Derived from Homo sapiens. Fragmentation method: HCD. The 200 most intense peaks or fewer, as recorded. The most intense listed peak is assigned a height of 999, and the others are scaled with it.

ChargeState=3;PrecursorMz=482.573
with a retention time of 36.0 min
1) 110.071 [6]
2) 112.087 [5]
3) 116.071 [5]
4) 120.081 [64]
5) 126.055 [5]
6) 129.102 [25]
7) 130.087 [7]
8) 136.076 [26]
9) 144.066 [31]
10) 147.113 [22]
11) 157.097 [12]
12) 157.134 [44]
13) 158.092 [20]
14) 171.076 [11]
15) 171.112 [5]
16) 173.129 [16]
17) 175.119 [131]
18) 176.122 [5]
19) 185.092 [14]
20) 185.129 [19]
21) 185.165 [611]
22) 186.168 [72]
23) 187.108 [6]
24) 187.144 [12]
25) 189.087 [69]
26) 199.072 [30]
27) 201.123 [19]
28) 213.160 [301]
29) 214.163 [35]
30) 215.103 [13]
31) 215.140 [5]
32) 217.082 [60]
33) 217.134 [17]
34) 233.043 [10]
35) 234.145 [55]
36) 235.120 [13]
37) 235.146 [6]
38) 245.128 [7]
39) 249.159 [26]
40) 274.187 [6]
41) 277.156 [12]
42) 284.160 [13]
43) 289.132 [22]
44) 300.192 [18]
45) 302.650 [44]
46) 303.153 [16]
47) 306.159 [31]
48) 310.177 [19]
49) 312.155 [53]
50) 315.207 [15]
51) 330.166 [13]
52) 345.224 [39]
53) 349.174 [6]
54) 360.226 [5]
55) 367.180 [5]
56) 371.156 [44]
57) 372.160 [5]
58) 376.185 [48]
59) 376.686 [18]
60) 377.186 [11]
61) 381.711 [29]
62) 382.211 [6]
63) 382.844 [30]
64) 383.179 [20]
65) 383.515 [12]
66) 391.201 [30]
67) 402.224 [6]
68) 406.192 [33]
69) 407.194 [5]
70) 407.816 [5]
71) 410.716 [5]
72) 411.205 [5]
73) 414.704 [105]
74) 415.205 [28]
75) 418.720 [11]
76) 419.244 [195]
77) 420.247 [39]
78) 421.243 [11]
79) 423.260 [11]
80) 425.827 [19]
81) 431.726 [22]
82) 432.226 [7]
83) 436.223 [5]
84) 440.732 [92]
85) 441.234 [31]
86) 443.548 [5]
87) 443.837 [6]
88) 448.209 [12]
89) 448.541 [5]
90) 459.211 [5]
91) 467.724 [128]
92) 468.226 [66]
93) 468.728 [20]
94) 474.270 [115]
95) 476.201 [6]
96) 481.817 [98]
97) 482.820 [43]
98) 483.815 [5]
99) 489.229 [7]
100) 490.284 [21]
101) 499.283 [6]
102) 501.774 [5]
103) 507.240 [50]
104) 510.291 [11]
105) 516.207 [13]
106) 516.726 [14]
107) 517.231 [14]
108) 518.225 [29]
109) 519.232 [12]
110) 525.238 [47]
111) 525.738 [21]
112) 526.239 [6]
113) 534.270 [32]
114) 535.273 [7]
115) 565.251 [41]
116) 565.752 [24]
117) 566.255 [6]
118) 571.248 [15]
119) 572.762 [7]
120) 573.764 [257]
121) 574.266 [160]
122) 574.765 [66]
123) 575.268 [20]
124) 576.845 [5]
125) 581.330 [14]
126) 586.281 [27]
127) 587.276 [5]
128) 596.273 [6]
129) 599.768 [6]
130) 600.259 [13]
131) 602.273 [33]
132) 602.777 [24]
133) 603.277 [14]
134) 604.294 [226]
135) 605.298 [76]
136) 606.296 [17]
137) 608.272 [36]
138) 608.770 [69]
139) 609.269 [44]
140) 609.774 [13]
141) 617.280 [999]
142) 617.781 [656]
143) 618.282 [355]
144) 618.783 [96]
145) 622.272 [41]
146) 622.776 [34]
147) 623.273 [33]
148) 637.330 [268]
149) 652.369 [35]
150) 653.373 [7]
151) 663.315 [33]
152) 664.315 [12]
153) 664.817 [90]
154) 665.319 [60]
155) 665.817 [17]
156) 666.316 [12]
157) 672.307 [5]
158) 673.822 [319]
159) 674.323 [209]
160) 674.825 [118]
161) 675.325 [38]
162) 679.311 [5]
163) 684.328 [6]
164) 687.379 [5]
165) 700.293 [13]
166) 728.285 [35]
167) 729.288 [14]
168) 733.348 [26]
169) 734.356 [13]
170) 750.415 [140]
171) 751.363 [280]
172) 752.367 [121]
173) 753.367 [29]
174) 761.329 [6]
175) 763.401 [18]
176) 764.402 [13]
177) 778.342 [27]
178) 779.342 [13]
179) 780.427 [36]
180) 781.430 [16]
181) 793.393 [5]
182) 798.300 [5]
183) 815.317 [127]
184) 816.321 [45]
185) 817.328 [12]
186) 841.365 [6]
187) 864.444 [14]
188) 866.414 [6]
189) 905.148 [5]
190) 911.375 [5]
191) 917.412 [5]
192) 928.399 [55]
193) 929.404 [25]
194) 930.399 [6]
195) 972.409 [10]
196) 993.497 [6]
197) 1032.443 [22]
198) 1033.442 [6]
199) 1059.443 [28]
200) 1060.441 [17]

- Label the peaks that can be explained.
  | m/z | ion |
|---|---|
| 175.119 | y1 |
| 306.159 | y2 |
| 419.244 | y3 |
| 534.270 | y4 |
| 663.315 | y5 |
| 778.342 | y6 |
| 467.724 | y7(2+) |
| 525.238 | y8(2+) |
| 573.764 | y9(2+) |
| 382.844 | y9(3+) |
| 617.280 | y10(2+) |
| 673.822 | y11(2+) |
| 213.160 | b2 |
| 300.192 | b3 |
| 158.092 | y1-NH3 |
| 289.132 | y2-NH3 |
| 917.412 | y7-NH3 |
| 459.211 | y7-NH3(2+) |
| 1032.443 | y8-NH3 |
| 516.726 | y8-NH3(2+) |
| 565.251 | y9-NH3(2+) |
| 608.272 | y10-H2O(2+) |
| 608.770 | y10-NH3(2+) |
| 664.817 | y11-H2O(2+) |
| 448.209 | b8-NH3(2+) |
| 185.165 | a2 |
| 157.097 | SP-CO internal |
| 173.129 | LS-CO internal |
| 185.092 | SP internal |
| 201.123 | LS internal |
| 516.207 | DRDE internal |
| 728.285 | PDRDED internal |
| 112.087 | R-NH3 immonium |
| 176.122 | y1 13C |
| 186.168 | a2 13C |
| 214.163 | b2 13C |
| 383.179 | y9(3+) 13C |
| 383.515 | y9(3+) 13C2 |
| 420.247 | y3 13C |
| 468.226 | y7(2+) 13C |
| 468.728 | y7(2+) 13C2 |
| 517.231 | y8-NH3(2+) 13C |
| 525.738 | y8(2+) 13C |
| 526.239 | y8(2+) 13C2 |
| 535.273 | y4 13C |
| 565.752 | y9-NH3(2+) 13C |
| 566.255 | y9-NH3(2+) 13C2 |
| 574.266 | y9(2+) 13C |
| 574.765 | y9(2+) 13C2 |
| 575.268 | y9(2+) 13C3 |
| 609.269 | y10-NH3(2+) 13C |
| 609.774 | y10-NH3(2+) 13C2 |
| 617.781 | y10(2+) 13C |
| 618.282 | y10(2+) 13C2 |
| 618.783 | y10(2+) 13C3 |
| 664.315 | y5 13C |
| 665.319 | y11-H2O(2+) 13C |
| 665.817 | y11-H2O(2+) 13C2 |
| 666.316 | y11-H2O(2+) 13C3 |
| 674.323 | y11(2+) 13C |
| 674.825 | y11(2+) 13C2 |
| 675.325 | y11(2+) 13C3 |
| 729.288 | PDRDED internal 13C |
| 779.342 | y6 13C |
| 1033.442 | y8-NH3 13C |

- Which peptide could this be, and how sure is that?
  VLSPDRDEDLMR
Confidence: near certain
Not ruled out: none in contention